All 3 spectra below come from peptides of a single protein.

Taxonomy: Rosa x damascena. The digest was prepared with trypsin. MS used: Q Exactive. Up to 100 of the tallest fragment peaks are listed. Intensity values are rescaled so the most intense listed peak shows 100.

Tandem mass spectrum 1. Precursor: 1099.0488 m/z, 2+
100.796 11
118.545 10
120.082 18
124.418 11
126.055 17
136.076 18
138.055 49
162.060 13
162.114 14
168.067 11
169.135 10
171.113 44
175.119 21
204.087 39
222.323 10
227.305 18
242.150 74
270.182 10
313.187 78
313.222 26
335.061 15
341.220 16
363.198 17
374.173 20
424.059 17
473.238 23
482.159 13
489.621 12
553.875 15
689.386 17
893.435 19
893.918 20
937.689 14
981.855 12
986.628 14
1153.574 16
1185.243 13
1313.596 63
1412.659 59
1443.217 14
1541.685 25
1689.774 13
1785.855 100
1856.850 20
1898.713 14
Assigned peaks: 175.119 y1 +R, 363.198 y3 +ST, 689.386 y6 +NVL, 1153.574 y10, 1313.596 y11 +C(+57.02), 1412.659 y12 +V, 1785.855 y15 +PFE, 893.435 y15^2, 1856.850 y16 +A, 171.113 b2 +VA, 242.150 b3 +A, 341.220 b4 +V, 313.222 a4, 313.187 int(AAVA), 374.173 int(PFE), 473.238 int(PFEV), 120.082 Imm-F
What it could be:
1) VAAVAPFEVC(+57.02)FSTENVLSTR - 99%

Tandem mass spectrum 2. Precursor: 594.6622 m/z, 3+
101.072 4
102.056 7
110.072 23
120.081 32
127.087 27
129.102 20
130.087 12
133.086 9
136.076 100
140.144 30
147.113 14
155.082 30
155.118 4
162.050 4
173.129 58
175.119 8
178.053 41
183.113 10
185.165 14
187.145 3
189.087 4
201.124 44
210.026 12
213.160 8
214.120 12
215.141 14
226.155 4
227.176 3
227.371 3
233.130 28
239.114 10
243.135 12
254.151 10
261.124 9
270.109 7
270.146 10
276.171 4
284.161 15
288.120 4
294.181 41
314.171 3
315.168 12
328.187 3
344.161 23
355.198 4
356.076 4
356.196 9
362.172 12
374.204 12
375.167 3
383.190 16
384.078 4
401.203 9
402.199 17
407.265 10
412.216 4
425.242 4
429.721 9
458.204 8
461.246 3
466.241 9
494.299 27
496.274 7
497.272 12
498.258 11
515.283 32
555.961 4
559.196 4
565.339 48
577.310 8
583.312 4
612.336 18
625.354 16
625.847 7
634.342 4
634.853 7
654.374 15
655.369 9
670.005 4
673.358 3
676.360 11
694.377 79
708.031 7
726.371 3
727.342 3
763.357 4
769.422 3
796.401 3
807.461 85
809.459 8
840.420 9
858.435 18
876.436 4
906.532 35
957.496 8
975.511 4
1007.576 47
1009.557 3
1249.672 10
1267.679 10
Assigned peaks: 147.113 y1 +K, 294.181 y2 +F, 407.265 y3 +I, 494.299 y4 +S, 565.339 y5 +A, 694.377 y6 +E, 807.461 y7 +L, 906.532 y8 +V, 1007.576 y9 +T, 1267.679 y11 +PY, 634.342 y11^2, 201.124 b2 +IS, 515.283 b5 +TVN, 612.336 b6 +P, 876.436 b8 +YT, 975.511 b9 +V, 129.102 y1-18, 130.087 y1-17, 276.171 y2-18, 676.360 y6-18, 577.310 y10-17^2, 1249.672 y11-18, 625.354 y11-18^2, 183.113 b2-18, 284.161 b3-18, 497.272 b5-18, 498.258 b5-17, 858.435 b8-18, 957.496 b9-18, 173.129 a2, 185.165 int(VL-28), 189.087 int(ST), 213.160 int(VL), 214.120 int(VN), 215.141 int(LE-28), 233.130 int(PY-28), 243.135 int(LE), 261.124 int(PY), 270.109 int(EAS-18), 288.120 int(EAS), 314.171 int(LEA), 315.168 int(TVN), 344.161 int(PYT-18), 362.172 int(PYT), 375.167 int(NPY), 401.203 int(LEAS), 402.199 int(STVN), 102.056 Imm-E, 120.081 Imm-F, 136.076 Imm-Y
What it could be:
1) ISTVNPYTVLEASIFK - 99%

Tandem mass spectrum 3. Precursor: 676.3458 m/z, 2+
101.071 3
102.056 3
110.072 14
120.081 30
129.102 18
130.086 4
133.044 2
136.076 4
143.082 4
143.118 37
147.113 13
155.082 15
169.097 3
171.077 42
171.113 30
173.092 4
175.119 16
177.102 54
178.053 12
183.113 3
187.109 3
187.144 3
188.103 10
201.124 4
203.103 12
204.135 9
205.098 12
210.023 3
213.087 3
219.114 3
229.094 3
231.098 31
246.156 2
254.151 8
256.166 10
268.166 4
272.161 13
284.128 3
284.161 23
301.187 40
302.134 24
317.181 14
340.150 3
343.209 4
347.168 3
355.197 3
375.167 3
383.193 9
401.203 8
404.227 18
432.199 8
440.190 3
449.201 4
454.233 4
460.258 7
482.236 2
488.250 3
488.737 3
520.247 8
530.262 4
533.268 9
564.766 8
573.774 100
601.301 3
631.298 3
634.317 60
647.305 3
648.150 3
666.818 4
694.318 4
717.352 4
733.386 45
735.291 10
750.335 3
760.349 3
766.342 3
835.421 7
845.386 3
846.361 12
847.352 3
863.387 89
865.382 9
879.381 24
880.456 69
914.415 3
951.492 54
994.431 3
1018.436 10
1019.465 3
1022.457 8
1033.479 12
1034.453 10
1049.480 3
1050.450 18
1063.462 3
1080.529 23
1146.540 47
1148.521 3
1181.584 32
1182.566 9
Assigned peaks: 175.119 y1 +R, 246.156 y2 +A, 404.227 y4 +SA, 533.268 y5 +E, 634.317 y6 +T, 733.386 y7 +V, 880.456 y8 +F, 951.492 y9 +A, 1080.529 y10 +E, 1181.584 y11 +T, 171.113 b2 +AV, 272.161 b3 +T, 401.203 b4 +E, 254.151 b3-18, 383.193 b4-18, 454.233 b5-18, 601.301 b6-18, 143.118 a2, 302.134 int(TEA), 449.201 int(TEAF), 102.056 Imm-E, 120.081 Imm-F
What it could be:
1) AVTEAFVTESAAR - 99%

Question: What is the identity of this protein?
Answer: Putative nepenthesin (RchiOBHm_Chr6g0291301, A0A2P6PW24, Rosa chinensis).

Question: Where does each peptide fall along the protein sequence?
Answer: ISTVNPYTVLEASIFK (294-309), AVTEAFVTESAAR (310-322), VAAVAPFEVCFSTENVLSTR (327-346).

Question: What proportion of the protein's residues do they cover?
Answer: In residues: 49 of 439, or 11%.